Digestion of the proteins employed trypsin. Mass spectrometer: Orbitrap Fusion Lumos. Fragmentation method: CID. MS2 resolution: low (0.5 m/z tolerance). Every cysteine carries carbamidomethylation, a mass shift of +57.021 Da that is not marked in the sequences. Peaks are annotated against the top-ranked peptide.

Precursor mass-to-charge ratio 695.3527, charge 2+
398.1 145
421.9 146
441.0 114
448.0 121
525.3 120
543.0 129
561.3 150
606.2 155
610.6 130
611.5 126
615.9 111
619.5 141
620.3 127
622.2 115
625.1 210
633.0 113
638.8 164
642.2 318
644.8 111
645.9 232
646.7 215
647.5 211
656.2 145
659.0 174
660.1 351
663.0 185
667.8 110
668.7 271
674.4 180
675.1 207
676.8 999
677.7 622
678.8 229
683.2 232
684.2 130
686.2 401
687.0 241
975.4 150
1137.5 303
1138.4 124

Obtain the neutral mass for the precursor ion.
Subtract 1.00728 from the m/z and multiply the result by 2: 1388.691 Da.

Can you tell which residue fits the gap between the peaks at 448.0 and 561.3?
Here the gap is 113.3, a match for leucine or isoleucine (L/I) with its residue mass of 113.1.

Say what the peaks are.
448.0 → y(4)+
561.3 → y(5)+
674.4 → y(6)+
1137.5 → y(11)+
659.0 → b(6)+
398.1 → b(3)-H2O+
686.2 → parent-H2O++
1138.4 → y(11)+ M+1

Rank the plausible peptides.
  HDYGGEGIITVTK (very strong)

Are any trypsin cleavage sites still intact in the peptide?
No missed sites.

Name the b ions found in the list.
b6.

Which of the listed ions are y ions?
y4, y5, y6 and y11.